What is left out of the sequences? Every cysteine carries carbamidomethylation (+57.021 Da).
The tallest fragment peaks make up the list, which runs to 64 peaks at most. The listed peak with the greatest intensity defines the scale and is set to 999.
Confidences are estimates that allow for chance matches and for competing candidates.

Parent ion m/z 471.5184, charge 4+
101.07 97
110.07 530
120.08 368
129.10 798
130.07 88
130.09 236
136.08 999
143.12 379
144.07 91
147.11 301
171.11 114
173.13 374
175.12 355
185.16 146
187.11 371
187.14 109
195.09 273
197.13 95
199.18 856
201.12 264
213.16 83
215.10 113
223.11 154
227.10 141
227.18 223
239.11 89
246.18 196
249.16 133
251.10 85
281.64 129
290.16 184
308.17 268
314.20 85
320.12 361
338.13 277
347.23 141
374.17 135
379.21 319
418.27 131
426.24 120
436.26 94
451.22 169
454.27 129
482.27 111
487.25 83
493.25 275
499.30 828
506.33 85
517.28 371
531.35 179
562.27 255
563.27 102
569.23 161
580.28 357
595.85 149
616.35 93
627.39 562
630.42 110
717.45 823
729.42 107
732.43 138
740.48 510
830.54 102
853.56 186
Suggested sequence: HGLANSISSYLIKPVQR
Conf.: confident, 99%
Theoretical neutral mass: 1882.0425 Da
Precursor mass error: +1.1 ppm
Bonds covered: 11 of 16
Neutral mass: 1882.044 Da
Identified fragments: Imm-Q at 101.07 | Imm-H at 110.07 | Imm-Y at 136.08 | y1 at 175.12 | b2 at 195.09 | b6-H2O^2 at 281.64 | b3-H2O at 290.16 | b3 at 308.17 | y5^2 at 314.20 | int. SSY-H2O at 320.12 | int. SSY at 338.13 | b4 at 379.21 | int. ISSY at 451.22 | y4-NH3 at 482.27 | b5 at 493.25 | y4 at 499.30 | b6-H2O at 562.27 | b6 at 580.28 | y10^2 at 595.85 | y5 at 627.39 | y6 at 740.48 | y7 at 853.56

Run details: The sample comes from Homo sapiens. Conditions of this sample: material: fibroblast cells; treatment: interleukin 1-beta; extract: nuclear protein fraction; method: data-dependent LC-MS/MS, Q Exactive, label-free. Proteolysis was carried out with trypsin. These are HCD spectra.